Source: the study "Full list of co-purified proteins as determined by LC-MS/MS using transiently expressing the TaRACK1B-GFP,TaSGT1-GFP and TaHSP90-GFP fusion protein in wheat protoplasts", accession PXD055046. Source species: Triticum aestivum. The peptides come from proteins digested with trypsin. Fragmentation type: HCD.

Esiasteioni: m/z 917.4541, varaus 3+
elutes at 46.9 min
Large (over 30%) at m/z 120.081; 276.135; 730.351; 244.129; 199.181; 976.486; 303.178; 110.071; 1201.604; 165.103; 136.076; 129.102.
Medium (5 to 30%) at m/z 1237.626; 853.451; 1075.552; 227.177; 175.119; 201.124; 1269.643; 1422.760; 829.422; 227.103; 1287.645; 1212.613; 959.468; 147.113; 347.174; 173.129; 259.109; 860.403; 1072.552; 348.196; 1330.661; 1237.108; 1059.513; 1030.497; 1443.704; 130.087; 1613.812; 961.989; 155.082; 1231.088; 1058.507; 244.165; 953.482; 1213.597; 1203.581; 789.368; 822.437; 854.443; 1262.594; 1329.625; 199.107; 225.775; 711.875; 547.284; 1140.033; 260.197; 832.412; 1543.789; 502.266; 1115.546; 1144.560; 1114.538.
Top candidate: ILSGTYEGM[Oxidation]TTGTPIHVFVPNTDQR - 99%
Mods: oxidation on M9
Formula: C120H188N32O40S
Fragment annotation: 110.07 imm. H, 120.08 imm. F, 136.08 imm. Y, 173.13 internal LS-CO, 175.12 y1, 199.11 internal TP, 199.18 a2, 201.12 internal LS, 227.18 b2, 303.18 y2, 711.88 y12++, 730.35 y6, 829.42 y7, 959.47 y8-NH3, 976.49 y8, 1058.51 y19++, 1059.51 b20++, 1075.55 y9, 1140.03 y20++, 1212.61 y10, 1262.59 y23++, 1422.76 y12